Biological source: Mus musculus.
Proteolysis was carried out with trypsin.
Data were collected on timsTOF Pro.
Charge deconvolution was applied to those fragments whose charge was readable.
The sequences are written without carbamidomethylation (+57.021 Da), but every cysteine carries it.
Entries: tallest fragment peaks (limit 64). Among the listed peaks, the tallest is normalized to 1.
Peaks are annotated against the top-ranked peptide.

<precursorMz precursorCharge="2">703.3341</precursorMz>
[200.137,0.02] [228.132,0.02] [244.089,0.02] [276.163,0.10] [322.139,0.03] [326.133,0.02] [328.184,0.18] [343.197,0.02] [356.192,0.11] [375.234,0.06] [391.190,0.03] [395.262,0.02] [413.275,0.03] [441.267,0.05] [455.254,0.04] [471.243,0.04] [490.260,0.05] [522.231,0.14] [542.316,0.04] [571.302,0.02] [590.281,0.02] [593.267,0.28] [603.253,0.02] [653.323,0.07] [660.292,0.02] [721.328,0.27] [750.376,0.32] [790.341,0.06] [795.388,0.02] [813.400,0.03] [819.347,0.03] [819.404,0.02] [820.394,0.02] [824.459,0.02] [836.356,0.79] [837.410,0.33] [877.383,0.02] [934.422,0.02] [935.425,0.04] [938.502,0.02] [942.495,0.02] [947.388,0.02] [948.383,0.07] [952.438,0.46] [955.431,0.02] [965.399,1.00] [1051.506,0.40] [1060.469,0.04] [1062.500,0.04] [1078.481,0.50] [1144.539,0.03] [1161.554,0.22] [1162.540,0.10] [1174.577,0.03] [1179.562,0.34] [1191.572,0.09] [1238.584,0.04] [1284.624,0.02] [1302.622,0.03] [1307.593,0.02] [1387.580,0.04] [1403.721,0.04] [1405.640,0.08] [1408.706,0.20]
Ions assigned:
* 820.394 = y8
* 934.422 = y9
* 1078.481 = y11
* 1191.572 = y12
* 328.184 = b3
* 200.137 = y2-H2O
* 1060.469 = y11-H2O
Top candidate: VDLSGNGMEDIGAK
How sure: high
Modified residues: none
Error: -1.3 ppm
Share of listed intensity explained: 12%
Bonds covered: 4 of 13
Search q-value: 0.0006
Organism: Mus musculus
Neutral mass: 1404.654 Da
Stretches of unproven order: V1-D2, S4-G5, G7-K14